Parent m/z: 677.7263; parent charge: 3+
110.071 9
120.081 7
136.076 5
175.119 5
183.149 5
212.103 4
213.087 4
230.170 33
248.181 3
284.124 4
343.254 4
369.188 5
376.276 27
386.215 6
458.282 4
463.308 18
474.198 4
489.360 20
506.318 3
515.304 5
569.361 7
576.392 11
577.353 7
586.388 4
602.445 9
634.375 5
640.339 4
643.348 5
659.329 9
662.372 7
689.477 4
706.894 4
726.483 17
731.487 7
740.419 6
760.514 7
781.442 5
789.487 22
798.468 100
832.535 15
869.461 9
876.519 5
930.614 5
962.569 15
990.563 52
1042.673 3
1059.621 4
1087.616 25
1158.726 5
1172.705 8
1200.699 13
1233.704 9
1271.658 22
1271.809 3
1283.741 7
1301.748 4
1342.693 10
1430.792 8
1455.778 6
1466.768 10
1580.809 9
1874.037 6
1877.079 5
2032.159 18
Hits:
* [+229.1629]-SLRPDPNFDALISK[+229.1629] (secure)
PTMs: a TMT 6/10/11-plex tag on the N-terminus and a TMT 6/10/11-plex tag on K14 | Explained intensity: 41% | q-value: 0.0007 | Order not fixed by the main ion series: S1-R3, P4-D5, P6-D9
Marked peaks: 120.081 is Imm-F; 230.170 is intact tag; 369.188 is int RPD; 376.276 is y1; 463.308 is y2; 474.198 is int DPNF; 569.361 is b3-NH3; 576.392 is y3; 586.388 is b3; 689.477 is y4; 760.514 is y5; 781.442 is b5-NH3; 798.468 is b5; 1233.704 is y9; 1271.658 is b9; 1342.693 is b10; 1455.778 is b11

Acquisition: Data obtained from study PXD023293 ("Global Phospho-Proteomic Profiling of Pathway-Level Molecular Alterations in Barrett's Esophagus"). Derived from Homo sapiens. Sample conditions: material: esophageal biopsy; multiplexed: Barrett's esophagus, paired adjacent normal and non-Barrett's control biopsies. The digest was prepared with trypsin. The measurements were made on Q Exactive HF-X. The software merged each recognised isotope cluster into one peak at charge 1.